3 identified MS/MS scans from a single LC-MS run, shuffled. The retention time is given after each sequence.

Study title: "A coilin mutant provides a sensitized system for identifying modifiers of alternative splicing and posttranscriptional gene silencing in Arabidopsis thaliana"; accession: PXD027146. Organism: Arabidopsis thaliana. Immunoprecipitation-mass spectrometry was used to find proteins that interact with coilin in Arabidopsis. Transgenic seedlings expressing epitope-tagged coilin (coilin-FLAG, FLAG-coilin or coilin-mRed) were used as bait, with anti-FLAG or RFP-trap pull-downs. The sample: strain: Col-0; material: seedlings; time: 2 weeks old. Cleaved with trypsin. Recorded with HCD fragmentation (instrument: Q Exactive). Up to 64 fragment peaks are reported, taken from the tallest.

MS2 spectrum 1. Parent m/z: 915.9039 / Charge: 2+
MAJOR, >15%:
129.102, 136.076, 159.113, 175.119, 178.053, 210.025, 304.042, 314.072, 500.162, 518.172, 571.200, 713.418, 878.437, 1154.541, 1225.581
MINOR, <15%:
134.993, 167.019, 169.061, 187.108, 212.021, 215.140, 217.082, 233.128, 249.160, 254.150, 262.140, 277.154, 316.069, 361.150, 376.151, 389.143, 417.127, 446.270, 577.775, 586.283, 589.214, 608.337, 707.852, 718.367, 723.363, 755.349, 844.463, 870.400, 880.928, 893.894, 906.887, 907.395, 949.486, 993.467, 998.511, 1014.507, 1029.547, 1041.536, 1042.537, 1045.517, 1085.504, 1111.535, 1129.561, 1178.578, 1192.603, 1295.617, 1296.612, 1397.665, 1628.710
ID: C[Pyro-carbamidomethyl]C[Carbamidomethyl]ITAAPYRGISC[Carbamidomethyl]YR [90%]
Peak annotations:
  1154.541 y9-NH3+
  136.076 Y immonium
  500.162 b4-H2O+
  571.200 b5-H2O+
  175.119 y1+
  1225.581 y10-NH3+
  518.172 b4+
  304.042 b2+
  907.395 prec-NH3++
  1296.612 y11-NH3+
  906.887 prec-H2O++
  577.775 y9-NH3++
  755.349 y6+
  1397.665 y12-NH3+
  417.127 b3+
  589.214 b5+
  1295.617 y11-H2O+
  707.852 y12++
  586.283 y9++
Eluted at 49.9 min

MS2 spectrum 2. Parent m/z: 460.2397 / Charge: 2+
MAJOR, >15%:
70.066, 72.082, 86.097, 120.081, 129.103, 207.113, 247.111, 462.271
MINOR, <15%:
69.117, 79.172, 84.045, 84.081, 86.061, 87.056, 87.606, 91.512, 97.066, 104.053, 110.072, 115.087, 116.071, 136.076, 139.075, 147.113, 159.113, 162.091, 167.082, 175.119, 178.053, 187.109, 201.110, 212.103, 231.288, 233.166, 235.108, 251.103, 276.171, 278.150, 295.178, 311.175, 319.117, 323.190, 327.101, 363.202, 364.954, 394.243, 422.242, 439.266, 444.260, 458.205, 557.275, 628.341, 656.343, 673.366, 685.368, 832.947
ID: SFKVPNPM [90%]
Peak annotations:
  70.066 P immonium
  247.111 y2+
  207.113 a2+
  462.271 b4+
  72.082 V immonium
  120.081 F immonium
  84.081 K-NH3 immonium
  212.103 internal PN
  444.260 b4-H2O+
  673.366 b6+
  363.202 b3+
  685.368 y6+
  458.205 y4+
  104.053 M immonium
  87.056 N immonium
  235.108 b2+
  557.275 y5+
  439.266 internal KVPN
  656.343 b6-NH3+
  276.171 internal FK
Eluted at 39.7 min

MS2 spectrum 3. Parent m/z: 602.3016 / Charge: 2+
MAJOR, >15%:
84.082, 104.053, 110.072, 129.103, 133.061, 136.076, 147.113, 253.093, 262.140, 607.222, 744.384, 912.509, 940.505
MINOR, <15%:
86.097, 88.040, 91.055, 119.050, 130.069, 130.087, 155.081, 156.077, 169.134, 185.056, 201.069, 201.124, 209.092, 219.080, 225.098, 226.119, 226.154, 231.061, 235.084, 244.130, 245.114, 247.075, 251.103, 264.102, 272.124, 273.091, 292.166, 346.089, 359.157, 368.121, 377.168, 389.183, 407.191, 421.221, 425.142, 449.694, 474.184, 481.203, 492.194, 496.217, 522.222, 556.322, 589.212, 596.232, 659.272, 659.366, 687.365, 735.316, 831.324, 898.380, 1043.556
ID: ALRGSAMGPVMN [99%]
Peak annotations:
  104.053 M immonium
  744.384 b8+
  912.509 a10+
  133.061 y1+
  940.505 b10+
  264.102 y2+
  86.097 L/I immonium
  247.075 y2-NH3+
  687.365 b7+
  421.221 b9++
  556.322 b6+
  659.366 a7+
Eluted at 31.2 min